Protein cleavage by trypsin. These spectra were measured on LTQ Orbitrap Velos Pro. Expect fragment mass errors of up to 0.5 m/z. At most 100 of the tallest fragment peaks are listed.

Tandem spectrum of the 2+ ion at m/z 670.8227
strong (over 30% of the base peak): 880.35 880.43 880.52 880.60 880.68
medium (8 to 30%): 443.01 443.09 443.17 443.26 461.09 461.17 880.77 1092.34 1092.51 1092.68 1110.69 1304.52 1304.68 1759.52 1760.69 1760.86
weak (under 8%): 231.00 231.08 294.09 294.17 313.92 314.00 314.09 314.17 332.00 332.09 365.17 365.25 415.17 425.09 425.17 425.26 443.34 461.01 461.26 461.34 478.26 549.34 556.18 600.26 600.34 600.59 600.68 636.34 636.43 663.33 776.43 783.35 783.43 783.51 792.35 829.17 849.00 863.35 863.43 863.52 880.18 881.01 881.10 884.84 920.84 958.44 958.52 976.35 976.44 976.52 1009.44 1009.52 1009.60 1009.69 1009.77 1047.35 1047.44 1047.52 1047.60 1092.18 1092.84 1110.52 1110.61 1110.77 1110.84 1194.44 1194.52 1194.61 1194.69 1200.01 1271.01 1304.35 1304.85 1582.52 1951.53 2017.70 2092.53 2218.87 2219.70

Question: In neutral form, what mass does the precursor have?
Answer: Taking the proton mass 1.00728 off the m/z and then multiplying by 2 gives 1339.631 Da.

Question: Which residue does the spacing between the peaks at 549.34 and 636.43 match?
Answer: A gap of 87.09 fits serine (S), residue mass 87.03.

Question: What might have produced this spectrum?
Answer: {"DDTEPFSALAFK": "confident"}

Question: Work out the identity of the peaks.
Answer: 231.00 (b2) | 294.17 (y2) | 314.09 (b3-H2O) | 332.09 (b3) | 365.17 (y3) | 443.17 (b4-H2O) | 461.17 (b4) | 478.26 (y4) | 549.34 (y5) | 636.43 (y6) | 792.35 (b7) | 880.52 (y8) | 958.52 (b9-H2O) | 976.44 (b9) | 1009.52 (y9) | 1047.52 (b10) | 1092.51 (y10-H2O) | 1110.69 (y10) | 1194.52 (b11)

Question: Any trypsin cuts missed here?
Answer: No.

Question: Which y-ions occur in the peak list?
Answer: y2, y3, y4, y5, y6, y8, y9 and y10.

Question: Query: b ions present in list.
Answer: b2, b3, b4, b7, b9, b10 and b11.

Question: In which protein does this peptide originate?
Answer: Elongation factor G (fusA, Q6MU82, Mycoplasma mycoides), residues 302 to 313.